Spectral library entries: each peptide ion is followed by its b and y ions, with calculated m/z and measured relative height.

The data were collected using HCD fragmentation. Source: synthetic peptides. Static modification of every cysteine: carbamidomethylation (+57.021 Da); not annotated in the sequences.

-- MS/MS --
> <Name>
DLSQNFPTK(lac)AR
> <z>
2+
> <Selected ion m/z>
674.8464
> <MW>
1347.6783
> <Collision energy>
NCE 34
|m/z|intensity|Ion|
|:---|:---|:---|
|175.119|13|y1|
|229.118|17|b2|
|246.156|10|y2|
|316.150|3|b3|
|322.690|4|y5²⁺|
|396.224|1|y6²⁺|
|444.209|1|b4|
|446.272|4|y3|
|547.320|6|y4|
|558.252|2|b5|
|644.373|100|y5|
|705.320|3|b6|
|791.441|31|y6|
|903.421|1|b8|
|905.484|42|y7|
|1033.542|9|y8|
|1103.537|5|b9|
|1120.575|14|y9|

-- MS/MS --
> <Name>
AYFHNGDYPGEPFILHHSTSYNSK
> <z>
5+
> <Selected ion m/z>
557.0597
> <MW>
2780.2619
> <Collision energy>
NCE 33
|m/z|intensity|Ion|
|:---|:---|:---|
|147.113|60|y1|
|234.145|22|y2|
|235.108|86|b2|
|256.129|15|y4²⁺|
|348.188|11|y3|
|403.167|9|b7²⁺|
|462.215|14|y8²⁺|
|510.928|36|y13³⁺|
|511.251|27|y4|
|519.235|10|b4|
|530.744|42|y9²⁺|
|587.286|23|y10²⁺|
|598.283|12|y5|
|605.300|24|y16³⁺|
|633.278|6|b5|
|643.828|47|y11²⁺|
|699.331|20|y6|
|717.362|61|y12²⁺|
|765.889|100|y13²⁺|
|786.363|52|y7|
|805.326|76|b7|
|858.921|24|y15²⁺|
|923.422|59|y8|
|968.390|60|b8|
|998.460|15|b17²⁺|
|1060.481|35|y9|
|1122.464|8|b10|
|1173.565|14|y10|
|1251.506|7|b11|

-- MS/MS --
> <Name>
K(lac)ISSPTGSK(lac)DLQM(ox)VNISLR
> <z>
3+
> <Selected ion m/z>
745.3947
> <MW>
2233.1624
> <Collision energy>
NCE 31
|m/z|intensity|Ion|
|:---|:---|:---|
|175.119|15|y1|
|201.123|8|b3²⁺|
|288.203|3|y2|
|293.166|1|b5²⁺|
|314.207|4|b2|
|375.235|12|y3|
|401.239|2|b3|
|424.737|1|y7²⁺|
|488.271|3|b4|
|488.319|3|y4|
|488.766|1|y8²⁺|
|602.362|8|y5|
|602.821|1|y10²⁺|
|686.372|5|b6|
|701.430|5|y6|
|743.393|1|b7|
|746.395|100|y12²⁺|
|774.906|1|y13²⁺|
|825.430|1|y14²⁺|
|830.425|2|b8|
|848.466|8|y7|
|873.933|1|b15²⁺|
|873.956|1|y15²⁺|
|917.472|1|y16²⁺|
|930.475|1|b16²⁺|
|976.524|5|y8|
|1030.533|1|b18²⁺|
|1089.609|1|y9|
|1145.568|4|b10|
|1204.635|2|y10|
|1258.652|1|b11|
|1533.746|1|b13|
|1632.815|1|b14|

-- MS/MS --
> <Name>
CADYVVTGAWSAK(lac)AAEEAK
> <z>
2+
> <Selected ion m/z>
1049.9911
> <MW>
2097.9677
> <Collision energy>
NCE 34
|m/z|intensity|Ion|
|:---|:---|:---|
|147.113|100|y1|
|218.150|62|y2|
|547.272|45|y5|
|618.309|52|y6|
|1162.574|46|y10|

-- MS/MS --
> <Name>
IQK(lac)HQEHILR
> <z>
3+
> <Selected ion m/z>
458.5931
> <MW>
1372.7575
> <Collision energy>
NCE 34
|m/z|intensity|Ion|
|:---|:---|:---|
|175.119|75|y1|
|242.150|13|b2|
|269.677|10|y4²⁺|
|288.203|38|y2|
|401.287|45|y3|
|442.266|7|b3|
|466.757|67|y7²⁺|
|538.346|52|y4|
|566.815|48|y8²⁺|
|630.844|8|y9²⁺|
|667.389|52|y5|
|795.447|100|y6|
|836.426|4|b6|
|932.506|58|y7|
|973.485|3|b7|
|1132.622|3|y8|

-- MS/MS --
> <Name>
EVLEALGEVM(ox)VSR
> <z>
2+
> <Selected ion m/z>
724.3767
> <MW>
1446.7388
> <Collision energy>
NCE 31
|m/z|intensity|Ion|
|:---|:---|:---|
|175.119|73|y1|
|229.118|100|b2|
|262.151|21|y2|
|342.202|30|b3|
|361.219|15|y3|
|471.245|26|b4|
|489.258|19|y9²⁺|
|508.255|18|y4|
|542.282|7|b5|
|607.323|17|y5|
|793.387|82|y7|
|906.471|51|y8|
|977.508|26|y9|
|1106.551|34|y10|
|1186.602|2|b11|
|1219.635|16|y11|
|1273.634|2|b12|

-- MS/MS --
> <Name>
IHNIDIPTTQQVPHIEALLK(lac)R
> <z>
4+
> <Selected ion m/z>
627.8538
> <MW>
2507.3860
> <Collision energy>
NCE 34
|m/z|intensity|Ion|
|:---|:---|:---|
|175.119|33|y1|
|251.150|38|b2|
|297.156|3|b5²⁺|
|365.193|15|b3|
|375.235|5|y2|
|478.277|8|b4|
|488.319|5|y3|
|503.272|3|b9²⁺|
|526.317|12|y8²⁺|
|574.843|42|y9²⁺|
|593.304|70|b5|
|601.403|6|y4|
|601.676|7|y15³⁺|
|624.377|5|y10²⁺|
|672.440|15|y5|
|688.406|5|y11²⁺|
|706.388|51|b6|
|715.407|30|y18³⁺|
|801.483|34|y6|
|802.960|16|y13²⁺|
|853.483|7|y14²⁺|
|902.010|6|y15²⁺|
|914.567|24|y7|
|954.502|3|b17²⁺|
|1051.626|8|y8|
|1148.679|100|y9|
|1247.747|9|y10|
|1375.806|4|y11|

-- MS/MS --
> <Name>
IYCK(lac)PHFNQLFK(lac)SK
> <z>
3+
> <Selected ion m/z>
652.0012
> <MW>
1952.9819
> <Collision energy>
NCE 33
|m/z|intensity|Ion|
|:---|:---|:---|
|147.113|32|y1|
|234.145|41|y2|
|277.155|20|b2|
|367.681|8|b5²⁺|
|434.261|44|y3|
|581.329|35|y4|
|610.825|40|y9²⁺|
|659.351|87|y10²⁺|
|694.413|13|y5|
|759.409|41|y11²⁺|
|936.515|24|y7|
|1083.583|44|y8|
|1220.642|19|y9|
|1317.695|100|y10|